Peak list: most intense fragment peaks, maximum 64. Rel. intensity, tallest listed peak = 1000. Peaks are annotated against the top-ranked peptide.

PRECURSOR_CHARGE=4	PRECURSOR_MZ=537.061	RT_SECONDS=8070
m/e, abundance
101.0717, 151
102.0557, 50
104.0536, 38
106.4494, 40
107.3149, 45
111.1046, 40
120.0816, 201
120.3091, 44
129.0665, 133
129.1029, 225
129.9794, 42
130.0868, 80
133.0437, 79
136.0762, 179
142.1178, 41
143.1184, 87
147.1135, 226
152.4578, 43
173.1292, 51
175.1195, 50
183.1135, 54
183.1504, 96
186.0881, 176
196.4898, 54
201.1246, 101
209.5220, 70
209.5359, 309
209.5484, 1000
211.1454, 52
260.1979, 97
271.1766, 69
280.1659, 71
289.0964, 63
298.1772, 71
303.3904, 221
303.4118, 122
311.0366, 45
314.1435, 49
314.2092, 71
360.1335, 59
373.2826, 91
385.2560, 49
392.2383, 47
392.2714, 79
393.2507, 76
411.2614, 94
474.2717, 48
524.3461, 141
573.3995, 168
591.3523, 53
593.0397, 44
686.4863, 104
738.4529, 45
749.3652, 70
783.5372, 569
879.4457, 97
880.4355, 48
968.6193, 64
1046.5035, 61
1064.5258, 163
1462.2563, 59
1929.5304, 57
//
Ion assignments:
| m/z | ion |
|---|---|
| 147.1135 | y1 |
| 260.1979 | y2 |
| 373.2826 | y3 |
| 573.3995 | y5 |
| 686.4863 | y6 |
| 783.5372 | y7 |
| 392.2714 | y7++ |
| 968.6193 | y9 |
| 591.3523 | b5 |
| 879.4457 | b8 |
| 1064.5258 | b11 |
| 129.1029 | y1-H2O |
| 130.0868 | y1-NH3 |
| 474.2717 | b4-H2O |
| 186.0881 | internal AGG |
| 280.1659 | internal PLS-H2O |
| 289.0964 | internal C[+57.0215]GA |
| 298.1772 | internal PLS |
| 314.2092 | internal LSL |
| 360.1335 | internal C[+57.0215]GAA |
| 411.2614 | internal PLSL |
| 524.3461 | internal PLSLL |
| 101.0717 | immonium Q |
| 133.0437 | immonium C(cam) |
| 136.0762 | immonium Y |
Assignment: YKVTVC[+57.0215]GAAGGIGQPLSLLLK (99%)
Mods: carbamidomethylation on C6 | Monoisotopic mass: 2144.2027 Da | Explained intensity: 46% | Protein match: Malate dehydrogenase, mitochondrial (Mdh2, Q9VEB1) | Protein positions: 25-45

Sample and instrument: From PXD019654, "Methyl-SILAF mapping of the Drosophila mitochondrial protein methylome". The analysed material came from Drosophila melanogaster. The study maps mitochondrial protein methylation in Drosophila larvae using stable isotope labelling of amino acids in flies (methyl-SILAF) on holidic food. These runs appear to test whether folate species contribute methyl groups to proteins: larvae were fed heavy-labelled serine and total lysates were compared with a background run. The proteins had been digested by trypsin. Fragmentation method: HCD.